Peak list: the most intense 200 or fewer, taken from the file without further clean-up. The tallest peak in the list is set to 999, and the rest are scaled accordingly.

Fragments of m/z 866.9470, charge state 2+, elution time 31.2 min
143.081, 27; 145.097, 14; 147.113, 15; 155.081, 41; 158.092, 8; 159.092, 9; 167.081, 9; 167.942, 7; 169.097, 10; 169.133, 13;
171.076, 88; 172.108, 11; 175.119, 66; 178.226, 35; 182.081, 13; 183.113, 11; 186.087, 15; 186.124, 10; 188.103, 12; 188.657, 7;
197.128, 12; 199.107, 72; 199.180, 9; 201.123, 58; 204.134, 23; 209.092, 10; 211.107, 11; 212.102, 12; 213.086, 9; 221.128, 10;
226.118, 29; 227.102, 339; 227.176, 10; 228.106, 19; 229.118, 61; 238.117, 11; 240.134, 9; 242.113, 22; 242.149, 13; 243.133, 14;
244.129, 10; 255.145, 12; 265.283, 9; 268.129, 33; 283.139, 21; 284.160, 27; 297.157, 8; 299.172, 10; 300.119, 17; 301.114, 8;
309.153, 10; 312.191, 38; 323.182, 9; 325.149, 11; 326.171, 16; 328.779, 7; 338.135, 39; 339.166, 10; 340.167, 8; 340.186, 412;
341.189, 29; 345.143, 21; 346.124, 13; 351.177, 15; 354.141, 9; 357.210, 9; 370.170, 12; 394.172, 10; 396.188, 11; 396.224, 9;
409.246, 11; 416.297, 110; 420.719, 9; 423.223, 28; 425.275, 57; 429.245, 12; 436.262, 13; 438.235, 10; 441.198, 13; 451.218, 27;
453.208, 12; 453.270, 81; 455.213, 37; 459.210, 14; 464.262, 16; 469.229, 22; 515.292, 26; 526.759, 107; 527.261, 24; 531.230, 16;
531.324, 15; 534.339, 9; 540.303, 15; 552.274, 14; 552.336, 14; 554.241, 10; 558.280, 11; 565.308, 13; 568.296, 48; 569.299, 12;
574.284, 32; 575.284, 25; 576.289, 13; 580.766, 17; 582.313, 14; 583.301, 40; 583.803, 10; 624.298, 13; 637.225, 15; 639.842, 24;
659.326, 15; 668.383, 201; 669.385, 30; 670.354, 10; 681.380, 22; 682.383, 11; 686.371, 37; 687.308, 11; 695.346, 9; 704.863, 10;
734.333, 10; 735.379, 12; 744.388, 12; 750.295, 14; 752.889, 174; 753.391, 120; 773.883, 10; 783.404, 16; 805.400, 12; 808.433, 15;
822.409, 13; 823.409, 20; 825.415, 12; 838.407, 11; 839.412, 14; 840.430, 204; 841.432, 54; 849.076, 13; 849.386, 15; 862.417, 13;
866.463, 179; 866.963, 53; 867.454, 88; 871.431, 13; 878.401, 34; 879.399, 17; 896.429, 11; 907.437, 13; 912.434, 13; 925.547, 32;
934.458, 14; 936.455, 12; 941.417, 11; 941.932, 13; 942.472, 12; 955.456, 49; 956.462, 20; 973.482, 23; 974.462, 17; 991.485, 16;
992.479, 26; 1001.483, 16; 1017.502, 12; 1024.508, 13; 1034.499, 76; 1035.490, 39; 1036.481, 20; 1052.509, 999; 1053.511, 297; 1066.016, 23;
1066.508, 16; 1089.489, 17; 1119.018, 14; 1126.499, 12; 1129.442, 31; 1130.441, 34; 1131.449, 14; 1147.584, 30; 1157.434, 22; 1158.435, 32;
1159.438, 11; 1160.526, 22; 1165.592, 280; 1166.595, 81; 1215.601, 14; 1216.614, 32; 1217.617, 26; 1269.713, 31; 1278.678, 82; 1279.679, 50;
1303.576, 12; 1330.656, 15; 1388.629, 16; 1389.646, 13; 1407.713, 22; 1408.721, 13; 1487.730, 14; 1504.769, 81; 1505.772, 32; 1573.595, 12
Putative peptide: VEPEILPDGDHDLKR
Reliability: 0.99
Calculated monoisotopic mass: 1731.8792 Da; Error: +0.2 ppm; Intensity explained: 63%; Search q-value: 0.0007; Observed mass: 1731.879 Da
Assignments: 158.09 [y1-NH3], 175.12 [y1], 199.11 [internal-EP-CO], 199.18 [internal-IL-CO], 201.12 [a2], 209.09 [internal-EP-H2O], 211.11 [b2-H2O], 213.09 [internal-PD], 227.10 [internal-EP], 227.18 [internal-IL], 228.11 [internal-EP M+1], 229.12 [b2], 243.13 [internal-EI], 326.17 [b3], 340.19 [internal-PEI], 341.19 [internal-PEI M+1], 357.21 [internal-DLK], 416.30 [y3], 420.72 [y7^2+], 453.27 [internal-PEIL], 455.21 [b4], 469.23 [y8-H2O^2+], 526.76 [y9^2+], 527.26 [y9^2+ M+1], 531.32 [y4], 540.30 [a5], 568.30 [b5], 569.30 [b5 M+1], 583.30 [y10^2+], 583.80 [y10^2+ M+1], 639.84 [y11^2+], 668.38 [y5], 669.39 [y5 M+1], 681.38 [b6], 682.38 [b6 M+1], 752.89 [y13^2+], 753.39 [y13^2+ M+1], 783.40 [y6], 823.41 [y7-NH3], 840.43 [y7], 841.43 [y7 M+1], 955.46 [y8], 956.46 [y8 M+1], 1034.50 [y9-H2O], 1052.51 [y9], 1053.51 [y9 M+1], 1147.58 [y10-H2O], 1165.59 [y10], 1166.60 [y10 M+1], 1278.68 [y11], 1279.68 [y11 M+1], 1407.71 [y12], 1408.72 [y12 M+1], 1504.77 [y13], 1505.77 [y13 M+1]

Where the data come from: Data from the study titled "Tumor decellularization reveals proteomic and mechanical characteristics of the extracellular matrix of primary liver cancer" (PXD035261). Sample source (organism): Homo sapiens. Proteins were digested with trypsin. These are HCD spectra acquired on Orbitrap Fusion Lumos.